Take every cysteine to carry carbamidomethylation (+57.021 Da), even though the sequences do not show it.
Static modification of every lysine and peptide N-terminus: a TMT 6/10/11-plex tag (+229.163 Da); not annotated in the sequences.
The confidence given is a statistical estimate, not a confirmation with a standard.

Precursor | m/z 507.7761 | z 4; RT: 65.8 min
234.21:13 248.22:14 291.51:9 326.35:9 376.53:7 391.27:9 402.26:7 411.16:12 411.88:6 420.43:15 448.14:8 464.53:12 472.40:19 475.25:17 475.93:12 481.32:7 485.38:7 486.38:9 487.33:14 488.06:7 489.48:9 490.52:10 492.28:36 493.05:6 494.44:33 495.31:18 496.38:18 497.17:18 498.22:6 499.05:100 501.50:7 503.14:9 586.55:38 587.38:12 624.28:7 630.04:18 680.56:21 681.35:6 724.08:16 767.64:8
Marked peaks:
464.53 → y_8^2
586.55 → y_10^2
630.04 → y_11^2
680.56 → y_12^2
724.08 → y_13^2
767.64 → y_14^2
248.22 → b_2^2
624.28 → y_5-H2O
420.43 → y_11^3 or b_6-H2O^2
Match: QHSSTSPFPTSTPLRR 0.90
PTMs: only the fixed ones; Bonds covered: 6 of 15; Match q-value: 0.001; Protein match: Chromatin assembly factor 1 subunit A (CHAF1A, Q13111); Protein's organism: Homo sapiens; Order not fixed by the main ion series: Q1-H2, P7-F8, P9-R16

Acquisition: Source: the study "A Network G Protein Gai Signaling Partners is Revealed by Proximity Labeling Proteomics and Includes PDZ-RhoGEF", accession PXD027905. The sample analysed here came from Homo sapiens. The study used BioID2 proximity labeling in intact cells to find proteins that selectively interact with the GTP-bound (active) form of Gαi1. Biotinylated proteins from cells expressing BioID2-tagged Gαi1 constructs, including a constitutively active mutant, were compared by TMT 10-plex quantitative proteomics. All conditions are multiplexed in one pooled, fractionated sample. Digestion enzyme: trypsin. These are CID spectra acquired on Orbitrap Fusion. MS2 resolution: low (0.5 m/z tolerance).